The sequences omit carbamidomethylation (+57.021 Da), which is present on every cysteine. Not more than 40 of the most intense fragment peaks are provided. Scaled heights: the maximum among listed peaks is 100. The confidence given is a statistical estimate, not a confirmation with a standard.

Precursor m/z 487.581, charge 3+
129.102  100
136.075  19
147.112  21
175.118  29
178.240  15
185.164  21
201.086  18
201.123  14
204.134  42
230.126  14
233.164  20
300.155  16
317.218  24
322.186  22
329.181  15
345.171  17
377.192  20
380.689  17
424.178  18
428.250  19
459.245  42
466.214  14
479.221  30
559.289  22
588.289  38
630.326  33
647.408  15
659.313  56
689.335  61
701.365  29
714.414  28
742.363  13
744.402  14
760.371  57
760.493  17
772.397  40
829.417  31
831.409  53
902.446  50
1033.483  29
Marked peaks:
175.12,y(1) +R
322.19,y(2) +F
459.25,y(3) +H
230.13,y(3)^2
588.29,y(4) +E
689.34,y(5) +T
345.17,y(5)^2
760.37,y(6) +A
380.69,y(6)^2
831.41,y(7) +A
902.45,y(8) +A
1033.48,y(9) +M
329.18,b(3) +KAE
428.25,b(4) +V
559.29,b(5) +M
630.33,b(6) +A
701.37,b(7) +A
772.40,b(8) +A
742.36,y(6)-H2O
744.40,a(8)
201.09,int. AE
300.16,int. AEV
Candidate sequences:
1. KAEVMAAATEHFR | 0.99
Modified residues: none | Formula: C63H101N19O19S | Theoretical neutral mass: 1459.7242 Da | Bond coverage: 10 of 12 | Measured neutral mass: 1459.721 Da

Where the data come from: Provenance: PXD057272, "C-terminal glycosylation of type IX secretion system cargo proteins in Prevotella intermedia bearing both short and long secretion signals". Species of origin: Prevotella intermedia ATCC 25611 = DSM 20706. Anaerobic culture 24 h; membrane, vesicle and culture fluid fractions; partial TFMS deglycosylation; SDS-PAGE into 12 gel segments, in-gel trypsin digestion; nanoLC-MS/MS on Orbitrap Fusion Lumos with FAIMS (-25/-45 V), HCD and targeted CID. Experimental condition: strain: ATCC 25611; medium: brain-heart infusion and tryptic soy broth with hemin, vitamin K and cysteine; time: 24 h growth. Protein digestion was performed with trypsin. The instrument was Orbitrap Fusion Lumos, and the fragmentation method was HCD.